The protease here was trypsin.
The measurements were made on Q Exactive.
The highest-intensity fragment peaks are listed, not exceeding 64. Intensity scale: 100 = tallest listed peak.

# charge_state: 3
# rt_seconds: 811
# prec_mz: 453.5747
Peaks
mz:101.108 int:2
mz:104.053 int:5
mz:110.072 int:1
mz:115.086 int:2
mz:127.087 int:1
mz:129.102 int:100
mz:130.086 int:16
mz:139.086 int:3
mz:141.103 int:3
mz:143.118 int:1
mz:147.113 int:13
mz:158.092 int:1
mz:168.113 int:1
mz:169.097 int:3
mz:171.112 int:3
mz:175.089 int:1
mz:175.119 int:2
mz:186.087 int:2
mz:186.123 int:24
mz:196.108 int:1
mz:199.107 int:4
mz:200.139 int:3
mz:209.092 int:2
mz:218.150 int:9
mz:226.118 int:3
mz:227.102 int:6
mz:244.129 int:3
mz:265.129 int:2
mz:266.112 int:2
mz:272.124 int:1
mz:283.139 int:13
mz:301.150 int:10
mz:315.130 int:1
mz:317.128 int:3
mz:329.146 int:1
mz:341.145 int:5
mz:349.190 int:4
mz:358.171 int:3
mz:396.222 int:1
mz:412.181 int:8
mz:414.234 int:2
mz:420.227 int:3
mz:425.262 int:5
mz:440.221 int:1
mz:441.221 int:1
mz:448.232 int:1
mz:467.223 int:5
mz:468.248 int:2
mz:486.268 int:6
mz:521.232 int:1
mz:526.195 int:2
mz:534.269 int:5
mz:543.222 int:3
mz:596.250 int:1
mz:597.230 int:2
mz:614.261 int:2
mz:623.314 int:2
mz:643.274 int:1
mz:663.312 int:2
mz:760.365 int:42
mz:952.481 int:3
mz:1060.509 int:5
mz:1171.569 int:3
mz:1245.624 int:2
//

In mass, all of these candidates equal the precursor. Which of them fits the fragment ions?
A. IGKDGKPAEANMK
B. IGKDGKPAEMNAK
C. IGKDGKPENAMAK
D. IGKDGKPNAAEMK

Chosen: C (IGKDGKPENAMAK). Matches (b and y ions) = 8 for A, 9 for B, 12 for C and 8 for D.

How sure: secure, 99%
Peak assignments: Imm-K (101.108), Imm-M (104.053), y1-18 (129.102), y1-17 (130.086), b3-18^2+ (141.103), a2 (143.118), y1 (147.113), b2 (171.112), b4-17^2+ (199.107), y2-18 (200.139), y2 (218.150), int(GKD) (301.150), int(ENA) (315.130), int(NAM) (317.128), int(PEN) (341.145), y3 (349.190), int(GKDG) (358.171), b4-18 (396.222), int(PENA) (412.181), b4 (414.234), y4 (420.227), y5 (534.269), int(PENAM) (543.222), int(PENAMA) (614.261), y12^2+ (623.314), y6 (663.312), y7 (760.365), y10 (1060.509), y11-17 (1171.569), y12 (1245.624)